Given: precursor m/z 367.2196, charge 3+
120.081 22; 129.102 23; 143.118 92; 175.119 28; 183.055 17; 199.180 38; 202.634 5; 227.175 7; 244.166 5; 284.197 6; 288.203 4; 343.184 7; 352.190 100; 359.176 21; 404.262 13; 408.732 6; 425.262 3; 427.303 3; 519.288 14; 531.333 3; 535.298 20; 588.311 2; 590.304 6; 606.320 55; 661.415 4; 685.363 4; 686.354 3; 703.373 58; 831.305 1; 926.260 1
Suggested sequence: GLLLPSDTKR - firm, 99%
Chemical formula: C48H86N14O15 | Theoretical neutral mass: 1098.6397 Da | Precursor error: -2.5 ppm | Bonds covered: 6 of 9 | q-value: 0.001 | Precursor neutral mass: 1098.637 Da | Peptide ends: one end was not made by the enzyme | Residues whose order the peaks leave open: G1-L3, T8-K9
Matched peaks:
m/z 352.190: y6(2+)
m/z 143.118: a2
m/z 703.373: y6
m/z 606.320: y5
m/z 199.180: internal LL-CO
m/z 175.119: y1
m/z 519.288: y4
m/z 404.262: y3
m/z 227.175: internal LL
m/z 343.184: y6-H2O(2+)
m/z 408.732: y7(2+)
m/z 284.197: b3
m/z 202.634: y3(2+)
m/z 685.363: y6-H2O
m/z 588.311: y5-H2O

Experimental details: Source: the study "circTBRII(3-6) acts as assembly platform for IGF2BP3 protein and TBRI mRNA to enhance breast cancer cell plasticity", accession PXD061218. The sample was taken from Homo sapiens. Sample details: strain: MDA-MB-231; material: cell lysate; extract: RNA pull-down with biotinylated antisense probe, on-bead tryptic digest. The digest was prepared with trypsin. Acquired on Orbitrap Exploris 480 with HCD.